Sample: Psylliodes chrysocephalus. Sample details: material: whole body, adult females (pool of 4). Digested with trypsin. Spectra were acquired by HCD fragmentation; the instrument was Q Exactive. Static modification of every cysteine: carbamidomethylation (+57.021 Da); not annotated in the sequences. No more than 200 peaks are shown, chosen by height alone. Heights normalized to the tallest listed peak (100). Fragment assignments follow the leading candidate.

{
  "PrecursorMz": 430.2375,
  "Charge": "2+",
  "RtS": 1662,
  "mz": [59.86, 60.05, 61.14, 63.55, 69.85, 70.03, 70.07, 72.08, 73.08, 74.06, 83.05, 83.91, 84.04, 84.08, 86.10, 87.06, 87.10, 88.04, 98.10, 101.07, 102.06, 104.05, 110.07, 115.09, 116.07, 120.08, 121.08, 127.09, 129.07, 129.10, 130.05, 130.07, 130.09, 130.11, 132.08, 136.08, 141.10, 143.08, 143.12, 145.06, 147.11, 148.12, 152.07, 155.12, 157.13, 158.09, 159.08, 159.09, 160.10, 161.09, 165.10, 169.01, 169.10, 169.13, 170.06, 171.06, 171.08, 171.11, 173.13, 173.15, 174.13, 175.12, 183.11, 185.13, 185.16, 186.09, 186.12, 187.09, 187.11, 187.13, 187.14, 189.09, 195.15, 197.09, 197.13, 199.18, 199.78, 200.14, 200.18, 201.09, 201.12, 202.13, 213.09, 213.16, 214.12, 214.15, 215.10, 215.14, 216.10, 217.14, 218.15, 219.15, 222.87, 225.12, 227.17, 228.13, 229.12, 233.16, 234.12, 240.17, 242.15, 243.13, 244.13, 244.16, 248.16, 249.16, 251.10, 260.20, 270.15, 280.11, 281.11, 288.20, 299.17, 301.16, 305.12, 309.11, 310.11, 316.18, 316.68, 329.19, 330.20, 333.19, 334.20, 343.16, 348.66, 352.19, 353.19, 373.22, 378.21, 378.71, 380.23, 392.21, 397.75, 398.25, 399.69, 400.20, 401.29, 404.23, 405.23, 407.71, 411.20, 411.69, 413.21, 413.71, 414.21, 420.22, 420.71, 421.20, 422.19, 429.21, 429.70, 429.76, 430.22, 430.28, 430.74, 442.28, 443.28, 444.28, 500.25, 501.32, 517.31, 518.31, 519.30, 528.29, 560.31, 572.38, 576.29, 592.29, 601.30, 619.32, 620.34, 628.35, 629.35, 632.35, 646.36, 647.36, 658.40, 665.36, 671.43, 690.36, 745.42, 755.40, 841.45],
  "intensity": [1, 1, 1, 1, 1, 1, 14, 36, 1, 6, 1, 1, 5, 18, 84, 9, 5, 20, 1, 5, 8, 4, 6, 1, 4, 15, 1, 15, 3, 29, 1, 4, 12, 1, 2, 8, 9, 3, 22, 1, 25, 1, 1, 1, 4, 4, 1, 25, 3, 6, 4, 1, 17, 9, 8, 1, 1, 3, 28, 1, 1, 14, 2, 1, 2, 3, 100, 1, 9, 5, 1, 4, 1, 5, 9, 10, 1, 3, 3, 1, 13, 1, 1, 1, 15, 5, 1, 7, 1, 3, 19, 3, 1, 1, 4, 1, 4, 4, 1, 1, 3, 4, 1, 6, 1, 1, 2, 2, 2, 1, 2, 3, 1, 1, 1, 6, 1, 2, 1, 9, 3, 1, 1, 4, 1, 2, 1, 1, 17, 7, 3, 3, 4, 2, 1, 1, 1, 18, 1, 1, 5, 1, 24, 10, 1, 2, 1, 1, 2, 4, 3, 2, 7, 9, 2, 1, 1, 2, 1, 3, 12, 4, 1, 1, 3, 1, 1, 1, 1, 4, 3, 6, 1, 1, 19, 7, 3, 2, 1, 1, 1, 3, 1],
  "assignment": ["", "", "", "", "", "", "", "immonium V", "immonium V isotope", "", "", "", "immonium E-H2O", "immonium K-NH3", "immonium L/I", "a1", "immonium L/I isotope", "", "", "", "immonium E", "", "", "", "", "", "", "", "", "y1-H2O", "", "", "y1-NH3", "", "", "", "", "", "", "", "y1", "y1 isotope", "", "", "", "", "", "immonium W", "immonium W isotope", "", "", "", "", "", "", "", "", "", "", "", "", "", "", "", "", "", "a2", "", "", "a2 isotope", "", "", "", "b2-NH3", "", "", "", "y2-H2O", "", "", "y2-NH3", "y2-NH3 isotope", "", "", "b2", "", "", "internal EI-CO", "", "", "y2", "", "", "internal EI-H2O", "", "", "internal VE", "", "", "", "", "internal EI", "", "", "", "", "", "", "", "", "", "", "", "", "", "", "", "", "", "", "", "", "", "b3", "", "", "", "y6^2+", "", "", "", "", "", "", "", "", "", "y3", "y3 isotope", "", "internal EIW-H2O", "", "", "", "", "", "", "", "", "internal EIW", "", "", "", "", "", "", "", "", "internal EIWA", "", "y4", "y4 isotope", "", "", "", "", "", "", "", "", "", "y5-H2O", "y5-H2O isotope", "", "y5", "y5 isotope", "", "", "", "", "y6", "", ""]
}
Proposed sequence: NVEIWAK (confident)
Formula: C40H62N10O11
Calculated monoisotopic mass: 858.4600 Da
Precursor error: +0.6 ppm
Matched intensity: 49%
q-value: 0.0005
Protein's organism: Psylliodes chrysocephalus
Measured neutral mass: 858.460 Da
Stretches of unproven order: none